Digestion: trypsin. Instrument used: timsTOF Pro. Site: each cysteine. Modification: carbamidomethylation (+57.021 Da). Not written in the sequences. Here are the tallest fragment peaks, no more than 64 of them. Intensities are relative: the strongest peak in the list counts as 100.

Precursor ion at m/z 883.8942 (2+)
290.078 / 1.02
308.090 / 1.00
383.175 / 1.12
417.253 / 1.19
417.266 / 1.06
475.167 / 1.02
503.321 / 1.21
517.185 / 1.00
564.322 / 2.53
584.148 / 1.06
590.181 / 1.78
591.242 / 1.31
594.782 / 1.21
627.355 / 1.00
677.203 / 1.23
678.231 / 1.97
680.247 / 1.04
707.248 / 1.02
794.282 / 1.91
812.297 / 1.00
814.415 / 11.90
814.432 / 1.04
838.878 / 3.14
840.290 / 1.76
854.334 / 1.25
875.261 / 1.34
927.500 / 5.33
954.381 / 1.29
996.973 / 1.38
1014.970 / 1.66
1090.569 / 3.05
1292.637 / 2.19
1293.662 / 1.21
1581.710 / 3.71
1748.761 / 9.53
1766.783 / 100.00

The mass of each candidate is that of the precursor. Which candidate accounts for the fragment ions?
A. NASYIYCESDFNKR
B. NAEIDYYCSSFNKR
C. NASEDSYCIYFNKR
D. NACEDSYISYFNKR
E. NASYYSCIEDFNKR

D: NACEDSYISYFNKR. Compare the matched b and y ions: 3 for A, 3 for B, 4 for C, 10 for D and 3 for E.

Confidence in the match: almost certain
Ion assignments: 1766.783 [precursor] | 814.415 [y6] | 927.500 [y7] | 1581.710 [y12] | 1090.569 [y8] | 564.322 [y4] | 1292.637 [y10] | 590.181 [b5] | 840.290 [b7] | 417.253 [y3] | 475.167 [b4]